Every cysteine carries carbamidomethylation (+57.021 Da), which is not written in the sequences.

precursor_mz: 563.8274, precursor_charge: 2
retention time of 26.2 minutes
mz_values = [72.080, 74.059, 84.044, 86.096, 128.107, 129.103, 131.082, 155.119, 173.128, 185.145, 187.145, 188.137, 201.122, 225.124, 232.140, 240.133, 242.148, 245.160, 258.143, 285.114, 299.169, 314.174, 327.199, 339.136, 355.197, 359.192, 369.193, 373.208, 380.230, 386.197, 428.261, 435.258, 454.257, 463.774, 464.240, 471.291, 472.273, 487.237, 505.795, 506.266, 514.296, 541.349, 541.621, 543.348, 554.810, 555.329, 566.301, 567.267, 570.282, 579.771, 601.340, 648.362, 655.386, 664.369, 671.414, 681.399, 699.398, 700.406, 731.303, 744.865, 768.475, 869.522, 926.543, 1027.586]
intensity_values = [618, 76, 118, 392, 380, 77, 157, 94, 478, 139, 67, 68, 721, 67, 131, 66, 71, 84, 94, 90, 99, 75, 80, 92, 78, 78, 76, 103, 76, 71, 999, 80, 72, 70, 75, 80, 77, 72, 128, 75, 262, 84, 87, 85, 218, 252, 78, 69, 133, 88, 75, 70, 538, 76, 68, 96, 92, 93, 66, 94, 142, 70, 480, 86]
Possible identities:
- VTGTLNIPVGR (0.99)
Monoisotopic mass: 1125.6506 Da
Intensity explained: 63%
Protein match: Aspartate-semialdehyde dehydrogenase (asd, A0A7L9G9M3)
Protein positions: 322-332
Peaks accounted for: 428.26 (y4), 201.12 (b2), 72.08 (V immonium), 655.39 (y6), 926.54 (y9), 173.13 (a2), 86.10 (L/I immonium), 514.30 (y10^2), 555.33 (p-NH3^2), 768.48 (y7), 232.14 (y2), 505.80 (y10-NH3^2), 373.21 (internal TGTL), 681.40 (b7-H2O), 258.14 (b3), 699.40 (b7), 1027.59 (y10), 541.35 (y5), 435.26 (y8^2), 359.19 (b4), 472.27 (b5), 74.06 (T immonium), 454.26 (b5-H2O), 463.77 (y9^2), 869.52 (y8), 240.13 (b3-H2O)

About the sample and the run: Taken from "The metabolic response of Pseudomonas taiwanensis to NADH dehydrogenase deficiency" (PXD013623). Organism: Pseudomonas taiwanensis. Conditions of this sample: strain: VLB120; material: cells. The protease used was trypsin. Instrument | 6550 iFunnel Q-TOF LC/MS.